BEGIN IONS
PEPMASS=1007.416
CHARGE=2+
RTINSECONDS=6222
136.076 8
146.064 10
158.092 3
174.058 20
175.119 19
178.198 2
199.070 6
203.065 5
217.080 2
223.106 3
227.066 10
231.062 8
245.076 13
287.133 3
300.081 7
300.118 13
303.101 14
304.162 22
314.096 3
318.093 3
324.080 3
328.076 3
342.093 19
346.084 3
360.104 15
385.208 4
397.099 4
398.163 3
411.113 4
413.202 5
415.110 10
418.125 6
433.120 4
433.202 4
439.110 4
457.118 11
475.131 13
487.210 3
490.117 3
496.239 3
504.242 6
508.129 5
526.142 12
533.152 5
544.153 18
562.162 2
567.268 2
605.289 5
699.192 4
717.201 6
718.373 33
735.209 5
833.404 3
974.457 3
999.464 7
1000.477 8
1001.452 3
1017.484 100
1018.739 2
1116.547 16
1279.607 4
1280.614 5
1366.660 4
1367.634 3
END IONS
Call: (+42.01)-MEDDDSYVPSDLTAEER [very strong, 99%]
Modifications: acetylation on the N-terminus; Elemental formula: C82H124N20O37S; Calculated mass: 2012.8157 Da; Cleavages seen: 15 of 16; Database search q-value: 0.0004; Order not shown by the fragments: P9-S10
Ions assigned: 175.119 [y1 +R]; 304.162 [y2 +E]; 433.202 [y3 +E]; 504.242 [y4 +A]; 605.289 [y5 +T]; 718.373 [y6 +L]; 833.404 [y7 +D]; 1017.484 [y9 +PS]; 1116.547 [y10 +V]; 1279.607 [y11 +Y]; 1366.660 [y12 +S]; 174.058 [b1 +(+42.01)-M]; 303.101 [b2 +E]; 418.125 [b3 +D]; 533.152 [b4 +D]; 735.209 [b6 +DS]; 158.092 [y1-NH3]; 287.133 [y2-NH3]; 487.210 [y4-NH3]; 999.464 [y9-H2O]; 1000.477 [y9-NH3]; 717.201 [b6-H2O]; 146.064 [a1]; 203.065 [internal DS]; 217.080 [internal ED-CO]; 227.066 [internal ED-H2O]; 231.062 [internal DD]; 245.076 [internal ED]; 300.081 [internal DDS-H2O]; 300.118 [internal PSD]; 318.093 [internal DDS]; 342.093 [internal EDD-H2O]; 360.104 [internal EDD]; 413.202 [internal PSDL]; 433.120 [internal DDDS]; 475.131 [internal EDDD]; 136.076 [imm. Y]; 1280.614 [y11 iso1]

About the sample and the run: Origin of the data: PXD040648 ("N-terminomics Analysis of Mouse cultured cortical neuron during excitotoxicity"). The material is from Mus musculus. Conditions of this sample: strain: C57BL/6; material: primary cortical neurons (embryonic, 7 days in vitro); medium: neurobasal medium with B27; extract: N-terminal peptide enrichment (TAILS); fraction: fraction 1. The proteins underwent trypsin digestion. Acquired on LTQ Orbitrap with HCD.